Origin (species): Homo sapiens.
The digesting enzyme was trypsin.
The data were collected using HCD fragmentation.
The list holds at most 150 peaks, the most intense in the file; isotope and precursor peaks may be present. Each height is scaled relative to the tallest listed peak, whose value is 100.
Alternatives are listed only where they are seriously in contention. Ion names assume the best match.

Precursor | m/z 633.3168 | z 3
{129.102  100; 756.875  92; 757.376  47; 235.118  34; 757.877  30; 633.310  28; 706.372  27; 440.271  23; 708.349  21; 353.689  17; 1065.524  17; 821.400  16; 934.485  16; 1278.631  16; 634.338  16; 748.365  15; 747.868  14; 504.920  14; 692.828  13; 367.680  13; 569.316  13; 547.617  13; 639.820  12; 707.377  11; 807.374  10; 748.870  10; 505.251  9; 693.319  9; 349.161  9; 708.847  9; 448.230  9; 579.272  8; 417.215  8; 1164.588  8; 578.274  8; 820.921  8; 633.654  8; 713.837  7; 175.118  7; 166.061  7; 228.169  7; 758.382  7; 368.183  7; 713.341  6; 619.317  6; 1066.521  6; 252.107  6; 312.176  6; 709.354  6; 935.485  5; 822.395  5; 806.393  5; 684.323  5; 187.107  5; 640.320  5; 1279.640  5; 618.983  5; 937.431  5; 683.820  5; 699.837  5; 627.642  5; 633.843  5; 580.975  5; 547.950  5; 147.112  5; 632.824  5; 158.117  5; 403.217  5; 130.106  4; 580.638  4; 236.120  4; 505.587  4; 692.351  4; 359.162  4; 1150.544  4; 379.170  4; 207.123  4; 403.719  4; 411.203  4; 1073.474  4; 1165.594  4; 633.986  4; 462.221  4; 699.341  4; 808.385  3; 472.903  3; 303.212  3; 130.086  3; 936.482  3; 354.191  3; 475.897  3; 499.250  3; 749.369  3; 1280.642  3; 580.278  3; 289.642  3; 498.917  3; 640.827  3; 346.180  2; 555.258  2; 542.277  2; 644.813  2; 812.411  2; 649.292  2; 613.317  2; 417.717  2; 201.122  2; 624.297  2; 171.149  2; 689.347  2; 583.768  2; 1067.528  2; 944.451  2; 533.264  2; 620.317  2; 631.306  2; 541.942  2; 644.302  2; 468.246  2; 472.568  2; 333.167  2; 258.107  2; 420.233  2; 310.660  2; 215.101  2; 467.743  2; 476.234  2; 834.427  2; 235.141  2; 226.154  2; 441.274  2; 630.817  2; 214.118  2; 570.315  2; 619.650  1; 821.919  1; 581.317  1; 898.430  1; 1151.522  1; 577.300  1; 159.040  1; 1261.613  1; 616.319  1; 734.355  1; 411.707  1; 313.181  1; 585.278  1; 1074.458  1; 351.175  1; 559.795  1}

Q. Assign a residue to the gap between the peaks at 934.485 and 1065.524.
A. The peaks are 131.039 apart, matching methionine (M) with residue mass 131.040.

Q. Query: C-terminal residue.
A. Residue: lysine (K).

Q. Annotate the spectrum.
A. 129.102 [y1-H2O], 130.086 [y1-NH3], 130.106 [y1-H2O M+1], 147.112 [y1], 159.040 [b1], 207.123 [PH-CO internal], 214.118 [NV internal], 226.154 [KP internal], 228.169 [VK internal], 235.118 [PH internal], 236.120 [PH internal M+1], 252.107 [HN internal], 258.107 [b2], 303.212 [y2], 310.660 [b5 2+], 349.161 [PHN internal], 351.175 [HNV internal], 353.689 [y5 2+], 354.191 [y5 2+ M+1], 367.680 [b6 2+], 368.183 [b6 2+ M+1], 411.203 [y6 2+], 411.707 [y6 2+ M+1], 417.215 [b7 2+], 417.717 [b7 2+ M+1], 440.271 [y3], 441.274 [y3 M+1], 448.230 [PHNV internal], 467.743 [y7 2+], 468.246 [y7 2+ M+1], 504.920 [y12 3+], 505.251 [y12 3+ M+1], 505.587 [y12 3+ M+2], 533.264 [y8 2+], 547.617 [y13 3+], 547.950 [y13 3+ M+1], 569.316 [y4], 570.315 [y4 M+1], 579.272 [PHNVM internal], 580.278 [PHNVM internal M+1], 580.638 [y14 3+], 580.975 [y14 3+ M+1], 627.642 [parent-NH3 3+], 630.817 [y10-H2O 2+], 631.306 [y10-NH3 2+], 639.820 [y10 2+], 640.320 [y10 2+ M+1], 640.827 [y10 2+ M+2], 689.347 [y5-NH3], 692.351 [PHNVMI internal], 699.341 [y11-H2O 2+], 699.837 [y11-NH3 2+], 706.372 [y5], 707.377 [y5 M+1], 708.349 [y11 2+], 708.847 [y11 2+ M+1], 709.354 [y11 2+ M+2], 734.355 [b6], 747.868 [y12-H2O 2+], 748.365 [y12-NH3 2+], 748.870 [y12-NH3 2+ M+1], 749.369 [y12-NH3 2+ M+2], 756.875 [y12 2+], 757.376 [y12 2+ M+1], 757.877 [y12 2+ M+2], 758.382 [y12 2+ M+3], 812.411 [y13-NH3 2+], 820.921 [y13 2+], 821.400 [y6], 934.485 [y7], 935.485 [y7 M+1], 936.482 [y7 M+2], 1065.524 [y8], 1066.521 [y8 M+1], 1067.528 [y8 M+2], 1164.588 [y9], 1165.594 [y9 M+1], 1261.613 [y10-NH3], 1278.631 [y10], 1279.640 [y10 M+1], 1280.642 [y10 M+2]

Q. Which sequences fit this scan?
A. [Carbamyl]-DVKPHNVMIDHEHRK [secure]